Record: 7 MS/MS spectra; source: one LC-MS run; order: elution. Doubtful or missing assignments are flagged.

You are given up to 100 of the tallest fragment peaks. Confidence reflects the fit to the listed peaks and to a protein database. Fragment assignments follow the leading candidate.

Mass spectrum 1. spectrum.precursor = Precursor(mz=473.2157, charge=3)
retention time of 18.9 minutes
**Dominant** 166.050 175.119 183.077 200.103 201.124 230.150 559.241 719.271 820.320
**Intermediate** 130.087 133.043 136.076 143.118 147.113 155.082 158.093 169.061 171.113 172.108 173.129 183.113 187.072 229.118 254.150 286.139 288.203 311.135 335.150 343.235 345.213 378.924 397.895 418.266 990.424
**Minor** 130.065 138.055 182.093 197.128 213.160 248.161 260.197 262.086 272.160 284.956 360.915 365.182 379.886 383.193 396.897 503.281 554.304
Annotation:
mz,ion
200.103,b2
183.077,b2-NH3
820.320,y6
175.119,y1
719.271,y5
559.241,y4
286.139,int. VEG
990.424,y8
335.150,y2
254.150,int. GLT-H2O
133.043,C(cam) immonium
158.093,y1-NH3
172.108,a2
182.093,b2-H2O
272.160,int. GLT
Sequence: AQVEGLTC(cam)SHC(cam)R (99%)

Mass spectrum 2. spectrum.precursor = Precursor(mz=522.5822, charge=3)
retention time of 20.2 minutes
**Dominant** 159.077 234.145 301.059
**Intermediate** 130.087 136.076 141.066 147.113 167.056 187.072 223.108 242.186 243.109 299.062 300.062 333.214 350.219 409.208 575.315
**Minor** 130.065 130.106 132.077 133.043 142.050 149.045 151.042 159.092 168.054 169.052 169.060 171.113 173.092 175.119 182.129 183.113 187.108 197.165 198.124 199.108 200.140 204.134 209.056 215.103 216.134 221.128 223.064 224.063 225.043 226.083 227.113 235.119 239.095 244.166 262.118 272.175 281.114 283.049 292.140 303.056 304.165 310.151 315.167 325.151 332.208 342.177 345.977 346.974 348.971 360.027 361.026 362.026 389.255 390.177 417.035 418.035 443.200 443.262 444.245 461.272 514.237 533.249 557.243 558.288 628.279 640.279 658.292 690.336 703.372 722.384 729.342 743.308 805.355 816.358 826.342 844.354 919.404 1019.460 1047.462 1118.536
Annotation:
mz,ion
159.077,a2
234.145,y2
187.072,b2
243.109,int. AGN
575.315,y5
147.113,y1
130.087,y1-NH3
333.214,y3
216.134,y2-H2O
722.384,y6
226.083,b3-H2O
743.308,b7
390.177,int. FNQ
444.245,y4-NH3
342.177,int. NQV
558.288,y5-NH3
461.272,y4
844.354,b8
826.342,b8-H2O
816.358,a8
658.292,b12-NH3++
443.200,int. GNRD
514.237,b5
443.262,y4-H2O
690.336,y12++
315.167,int. QVS
169.060,b2-H2O
Sequence: DAGNRDNTFNQVSK (99%)

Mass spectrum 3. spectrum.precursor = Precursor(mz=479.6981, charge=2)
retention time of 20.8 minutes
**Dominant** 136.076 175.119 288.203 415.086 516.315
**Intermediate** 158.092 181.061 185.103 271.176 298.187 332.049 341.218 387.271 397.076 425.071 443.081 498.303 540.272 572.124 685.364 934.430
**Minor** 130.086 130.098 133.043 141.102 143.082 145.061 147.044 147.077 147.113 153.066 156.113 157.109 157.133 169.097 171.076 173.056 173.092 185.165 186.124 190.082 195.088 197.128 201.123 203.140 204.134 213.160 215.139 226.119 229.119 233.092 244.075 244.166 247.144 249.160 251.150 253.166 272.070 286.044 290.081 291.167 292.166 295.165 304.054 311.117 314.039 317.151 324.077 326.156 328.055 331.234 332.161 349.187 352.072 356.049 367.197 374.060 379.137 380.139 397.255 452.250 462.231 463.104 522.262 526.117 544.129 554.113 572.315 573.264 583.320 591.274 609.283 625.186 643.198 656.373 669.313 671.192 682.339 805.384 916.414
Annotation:
mz,ion
175.119,y1
288.203,y2
415.086,a3
516.315,y4
387.271,y3
443.081,b3
572.124,b4
498.303,y4-H2O
425.071,b3-H2O
158.092,y1-NH3
271.176,y2-NH3
314.039,b2
272.070,int. C(cam)E-H2O
554.113,b4-H2O
544.129,a4
290.081,int. C(cam)E
643.198,a5
157.109,y1-H2O
671.192,b5
133.043,C(cam) immonium
201.123,int. EV-CO
805.384,y6
185.165,int. VI-CO
286.044,a2
229.119,int. EV
213.160,int. VI
Sequence: EC(cam)EEVIR plus an aluminium ion in place of three protons (+23.958 Da), site not determined (90%)

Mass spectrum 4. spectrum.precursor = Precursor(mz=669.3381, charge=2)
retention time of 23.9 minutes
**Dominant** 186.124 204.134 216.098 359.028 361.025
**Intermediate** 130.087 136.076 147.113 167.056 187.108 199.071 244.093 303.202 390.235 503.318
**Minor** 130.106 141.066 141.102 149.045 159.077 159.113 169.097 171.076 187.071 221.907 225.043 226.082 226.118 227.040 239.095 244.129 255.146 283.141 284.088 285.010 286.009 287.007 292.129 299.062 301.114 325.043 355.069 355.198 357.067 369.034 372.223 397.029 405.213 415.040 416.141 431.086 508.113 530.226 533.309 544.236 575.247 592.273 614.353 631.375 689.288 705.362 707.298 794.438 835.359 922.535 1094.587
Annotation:
mz,ion
204.134,y2
216.098,a2
186.124,y2-H2O
130.087,y1-NH3
147.113,y1
303.202,y3
390.235,y4
244.093,b2
187.108,y2-NH3
503.318,y5
136.076,Y immonium
159.077,int. EG-CO
794.438,y7
187.071,int. EG
292.129,int. YQ
416.141,b4
1094.587,y10
614.353,y6-NH3
835.359,b7
244.129,int. DK
689.288,b6-H2O
707.298,b6
226.082,b2-H2O
631.375,y6
405.213,int. YQL
301.114,b3
922.535,y8
544.236,b5
372.223,y4-H2O
533.309,int. KYQL
Sequence: (cam)-GEGDKYQLSVGK (75%)

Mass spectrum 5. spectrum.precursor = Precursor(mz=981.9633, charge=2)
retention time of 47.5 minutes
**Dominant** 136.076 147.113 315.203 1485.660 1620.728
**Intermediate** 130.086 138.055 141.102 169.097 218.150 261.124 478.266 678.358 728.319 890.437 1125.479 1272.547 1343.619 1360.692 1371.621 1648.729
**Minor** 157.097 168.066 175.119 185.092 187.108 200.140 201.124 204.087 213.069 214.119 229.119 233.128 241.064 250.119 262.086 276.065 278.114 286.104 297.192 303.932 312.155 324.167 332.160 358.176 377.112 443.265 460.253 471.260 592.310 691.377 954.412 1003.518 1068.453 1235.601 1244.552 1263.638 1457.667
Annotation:
mz,ion
315.203,y3
136.076,Y immonium
147.113,y1
1620.728,a14
1485.660,b13
218.150,y2
1272.547,b11
130.086,y1-NH3
169.097,int. PA
1125.479,b10
141.102,int. PA-CO
478.266,y4
1343.619,a12
1648.729,b14
728.319,b6
1371.621,b12
261.124,int. YP
297.192,y3-H2O
1244.552,a11
200.140,y2-H2O
954.412,b8
592.310,y5
1457.667,a13
250.119,int. NY-CO
214.119,int. VN
233.128,int. YP-CO
332.160,int. FPS
201.124,y2-NH3
1235.601,y11
241.064,b2
213.069,a2
1068.453,b9
691.377,y6
460.253,y4-H2O
185.092,int. PS
157.097,int. PS-CO
278.114,int. NY
Sequence: C(pyrocam)PFPSRPENGFVNYPAK (70%)

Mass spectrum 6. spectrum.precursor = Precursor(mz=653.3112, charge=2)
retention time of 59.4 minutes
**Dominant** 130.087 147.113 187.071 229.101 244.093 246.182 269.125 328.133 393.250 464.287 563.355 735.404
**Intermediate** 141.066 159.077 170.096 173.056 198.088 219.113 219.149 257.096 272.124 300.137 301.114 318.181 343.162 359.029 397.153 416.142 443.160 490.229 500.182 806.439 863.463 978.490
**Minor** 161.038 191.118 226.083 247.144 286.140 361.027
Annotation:
mz,ion
229.101,a2
244.093,int. ADG
147.113,y1
328.133,b3
735.404,y7
246.182,y2
393.250,y3
130.087,y1-NH3
464.287,y4
563.355,y5
187.071,int. AD
257.096,b2
500.182,b5
173.056,int. DG
863.463,y9
343.162,int. AGDV
318.181,int. VAF
443.160,b4
272.124,int. GDV
300.137,a3
978.490,y10
806.439,y8
219.113,int. AF
301.114,int. DGAG
219.149,int. FV-CO
159.077,int. AD-CO
247.144,int. FV
191.118,int. AF-CO
286.140,int. DVA
Sequence: C(pyrocam)LADGAGDVAFVK (75%)

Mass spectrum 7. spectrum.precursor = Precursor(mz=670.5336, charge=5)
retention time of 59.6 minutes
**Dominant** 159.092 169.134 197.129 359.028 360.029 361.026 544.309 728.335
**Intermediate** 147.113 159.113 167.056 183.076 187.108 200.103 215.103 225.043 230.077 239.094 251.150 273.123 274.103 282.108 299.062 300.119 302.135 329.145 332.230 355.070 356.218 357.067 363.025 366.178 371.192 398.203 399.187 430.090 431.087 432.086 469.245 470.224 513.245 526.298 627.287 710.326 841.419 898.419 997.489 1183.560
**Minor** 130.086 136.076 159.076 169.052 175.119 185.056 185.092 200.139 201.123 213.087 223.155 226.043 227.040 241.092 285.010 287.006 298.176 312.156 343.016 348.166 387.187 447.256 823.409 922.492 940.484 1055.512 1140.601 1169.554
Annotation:
mz,ion
544.309,y5
728.335,b6
159.092,W immonium
898.419,y8
274.103,int. TGD
710.326,b6-H2O
399.187,int. SVDP
841.419,b7
251.150,b2
997.489,y9
332.230,y3
329.145,int. VDN
627.287,b5
302.135,int. SVD
366.178,b3
147.113,y1
513.245,b4
398.203,int. PN(deam)GK
470.224,int. PVTGD
1183.560,y10
223.155,a2
312.156,int. VDP
130.086,y1-NH3
1169.554,b10
447.256,y4
940.484,b8
298.176,int. PVT
1055.512,b9
348.166,b3-H2O
823.409,b7-H2O
387.187,int. TGDL
Sequence: HLDFNTLVDNISVDPVTGDLWVGC(cam)HPN(deam)GKK (98%)

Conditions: organism=Equus caballus. Recorded for this sample: material: synovial fluid; health: osteoarthritis; extract: ProteoMiner low-abundance protein enrichment, on-bead tryptic digest. The sample was digested using trypsin. Run on Q Exactive.